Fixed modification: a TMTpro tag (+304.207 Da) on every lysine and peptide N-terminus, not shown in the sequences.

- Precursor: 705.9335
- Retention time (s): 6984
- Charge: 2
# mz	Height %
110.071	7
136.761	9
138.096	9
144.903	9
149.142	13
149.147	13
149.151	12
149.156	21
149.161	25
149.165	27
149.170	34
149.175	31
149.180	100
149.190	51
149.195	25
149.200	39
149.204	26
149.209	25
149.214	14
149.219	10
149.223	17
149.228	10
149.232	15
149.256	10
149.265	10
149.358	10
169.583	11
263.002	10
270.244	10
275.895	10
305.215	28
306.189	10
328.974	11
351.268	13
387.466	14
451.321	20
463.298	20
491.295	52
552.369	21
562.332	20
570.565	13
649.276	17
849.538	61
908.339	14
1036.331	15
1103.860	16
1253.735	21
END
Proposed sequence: WAPTVTK
Probability correct: 95%
Mods: only the fixed ones; Calculated mass: 1409.8528 Da; Precursor mass error: -0.2 ppm; Share of listed intensity explained: 23%; Bond coverage: 4 of 6; Source protein: Phosphatidylinositol 4-kinase alpha (Pi4ka, E9Q3L2); Species: Mus musculus; Order not shown by the fragments: P3-V5
Fragment ions: 451.321 -> y1+, 552.369 -> y2+, 849.538 -> y5+, 491.295 -> b1+, 562.332 -> b2+, 463.298 -> a1+, 305.215 -> whole tag

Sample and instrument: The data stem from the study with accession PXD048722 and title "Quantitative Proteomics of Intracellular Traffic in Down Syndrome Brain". The biological material was derived from Mus musculus. Experimental condition: strain: Ts65Dn x B6C3F1 offspring; material: cerebral cortex synaptic fraction; extract: Triton-insoluble synaptic fraction. Proteolysis: trypsin. MS instrument: Orbitrap Fusion.